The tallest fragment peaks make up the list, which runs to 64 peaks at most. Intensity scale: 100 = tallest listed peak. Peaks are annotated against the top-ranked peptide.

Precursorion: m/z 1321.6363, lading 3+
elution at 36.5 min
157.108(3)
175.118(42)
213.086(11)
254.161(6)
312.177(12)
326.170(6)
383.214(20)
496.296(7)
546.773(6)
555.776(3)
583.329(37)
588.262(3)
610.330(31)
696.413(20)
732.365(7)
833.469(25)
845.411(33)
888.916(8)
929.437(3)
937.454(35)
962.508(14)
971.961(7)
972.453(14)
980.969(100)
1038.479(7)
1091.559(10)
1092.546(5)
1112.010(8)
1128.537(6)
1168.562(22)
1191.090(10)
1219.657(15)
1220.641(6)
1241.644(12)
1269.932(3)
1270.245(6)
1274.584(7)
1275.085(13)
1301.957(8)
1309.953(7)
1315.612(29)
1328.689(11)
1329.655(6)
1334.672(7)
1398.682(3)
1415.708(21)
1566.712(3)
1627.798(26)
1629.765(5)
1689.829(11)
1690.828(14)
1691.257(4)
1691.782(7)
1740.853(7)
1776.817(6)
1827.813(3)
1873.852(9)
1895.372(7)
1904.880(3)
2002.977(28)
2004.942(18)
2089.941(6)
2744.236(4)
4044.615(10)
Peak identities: 175.12 [y1], 312.18 [y2], 383.21 [y3], 496.30 [y4], 583.33 [y5], 696.41 [y6], 833.47 [y7], 962.51 [y8], 1091.56 [y9], 1219.66 [y10], 610.33 [y10(2+)], 1334.67 [y11], 732.37 [y12(2+)], 1689.83 [y14], 845.41 [y14(2+)], 1776.82 [y15], 888.92 [y15(2+)], 937.45 [y16(2+)], 980.97 [y17(2+)], 1038.48 [y18(2+)], 1112.01 [y19(2+)], 1168.56 [y20(2+)], 1274.58 [y22(2+)], 254.16 [b2], 1241.64 [b12], 1328.69 [b13], 1415.71 [b14], 1627.80 [b16], 1740.85 [b17], 2002.98 [b19], 2744.24 [b26], 157.11 [y1-18], 971.96 [y17-18(2+)], 972.45 [y17-17(2+)], 1895.37 [y35-17(2+)], 555.78 [b11-18(2+)], 1398.68 [b14-17], 1128.54 [b22-18(2+)], 1315.61 [parent-18(3+)], 213.09 [PD internal], 326.17 [PDI internal], 588.26 [PDIFD internal], 1275.09 [y22(2+) 13C], 1690.83 [y14 13C]
Likeliest peptide: RPPSQSLTSSSLSSPDIFDSPSPEEDKEEHISLAHR (confidence 0.99)
Modified residues: none
Elemental formula: C168H264N48O63
Theoretical neutral mass: 3961.8930 Da
Precursor mass error: -1.5 ppm
Cleavages seen: 23 of 35
Observed mass: 3961.887 Da

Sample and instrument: The sample is from Homo sapiens. Sample conditions: run type: fraction series; strain: HCCLM3; material: cells; health: hepatocellular carcinoma; method: Q Exactive, data-dependent LC-MS/MS. How were the ions fragmented? By HCD.